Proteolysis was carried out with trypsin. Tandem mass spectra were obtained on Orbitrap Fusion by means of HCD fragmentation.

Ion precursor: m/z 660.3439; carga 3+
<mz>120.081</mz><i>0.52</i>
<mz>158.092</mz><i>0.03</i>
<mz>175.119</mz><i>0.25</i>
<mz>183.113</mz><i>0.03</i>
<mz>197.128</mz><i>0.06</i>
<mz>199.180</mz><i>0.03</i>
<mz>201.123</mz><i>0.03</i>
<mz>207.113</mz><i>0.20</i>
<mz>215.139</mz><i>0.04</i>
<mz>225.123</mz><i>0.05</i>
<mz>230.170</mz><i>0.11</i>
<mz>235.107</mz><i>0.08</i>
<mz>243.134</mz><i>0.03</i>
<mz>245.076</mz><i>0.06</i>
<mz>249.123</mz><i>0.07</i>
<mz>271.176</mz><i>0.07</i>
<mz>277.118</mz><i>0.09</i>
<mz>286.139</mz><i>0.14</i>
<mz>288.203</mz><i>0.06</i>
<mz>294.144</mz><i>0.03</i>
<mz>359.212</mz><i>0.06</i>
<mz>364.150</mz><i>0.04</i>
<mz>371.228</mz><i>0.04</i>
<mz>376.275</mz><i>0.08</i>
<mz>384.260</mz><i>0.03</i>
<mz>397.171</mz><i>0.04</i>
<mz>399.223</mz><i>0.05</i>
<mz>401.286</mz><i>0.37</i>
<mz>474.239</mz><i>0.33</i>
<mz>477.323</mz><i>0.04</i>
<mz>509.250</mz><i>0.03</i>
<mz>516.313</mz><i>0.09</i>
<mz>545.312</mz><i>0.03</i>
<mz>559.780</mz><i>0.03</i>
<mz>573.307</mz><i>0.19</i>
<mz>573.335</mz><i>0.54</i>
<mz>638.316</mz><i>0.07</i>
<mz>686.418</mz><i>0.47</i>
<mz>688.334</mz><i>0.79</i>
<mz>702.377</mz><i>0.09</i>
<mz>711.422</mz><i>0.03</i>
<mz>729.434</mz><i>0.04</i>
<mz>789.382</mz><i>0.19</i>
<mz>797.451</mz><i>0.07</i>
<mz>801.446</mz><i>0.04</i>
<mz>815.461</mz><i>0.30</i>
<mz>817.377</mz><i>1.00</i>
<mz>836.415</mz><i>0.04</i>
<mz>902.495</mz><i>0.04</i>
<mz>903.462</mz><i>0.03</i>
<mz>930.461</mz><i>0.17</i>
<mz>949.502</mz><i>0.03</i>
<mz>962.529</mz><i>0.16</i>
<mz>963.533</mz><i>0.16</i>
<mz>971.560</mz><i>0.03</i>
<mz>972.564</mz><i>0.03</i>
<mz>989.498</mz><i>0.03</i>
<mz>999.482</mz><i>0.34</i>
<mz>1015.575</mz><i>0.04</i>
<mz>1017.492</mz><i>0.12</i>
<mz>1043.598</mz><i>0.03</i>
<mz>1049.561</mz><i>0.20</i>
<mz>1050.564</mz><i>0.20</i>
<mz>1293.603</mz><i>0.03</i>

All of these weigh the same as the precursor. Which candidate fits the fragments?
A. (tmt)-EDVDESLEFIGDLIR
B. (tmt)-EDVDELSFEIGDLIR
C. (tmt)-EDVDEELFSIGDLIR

Option B, (tmt)-EDVDELSFEIGDLIR. b and y ions with a match: 14 for A, 17 for B and 12 for C.

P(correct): 0.99
Fragment annotation:
* 817.377 = b5
* 688.334 = b4
* 573.335 = y5
* 120.081 = immonium F
* 686.418 = y6
* 401.286 = y3
* 999.482 = b7-18
* 474.239 = b2
* 815.461 = y7
* 175.119 = y1
* 1050.564 = y9 iso1
* 1049.561 = y9
* 207.113 = internal-SF-28
* 573.307 = b3
* 789.382 = a5
* 930.461 = b6
* 963.533 = y8 iso1
* 962.529 = y8
* 286.139 = internal-IGD
* 1017.492 = b7
* 230.170 = whole tag
* 277.118 = internal-FE
* 516.313 = y4
* 235.107 = internal-SF
* 271.176 = y2-17
* 249.123 = internal-FE-28
* 797.451 = y7-18
* 245.076 = internal-DE
* 359.212 = b1
* 288.203 = y2
* 399.223 = internal-IGDL
* 225.123 = internal-EL-18
* 364.150 = internal-SFE
* 215.139 = internal-EL-28
* 1293.603 = b9
* 243.134 = internal-EL
* 545.312 = a3
* 158.092 = y1-17
* 384.260 = y3-17
* 201.123 = internal-LS
* 183.113 = internal-LS-18
* 989.498 = a7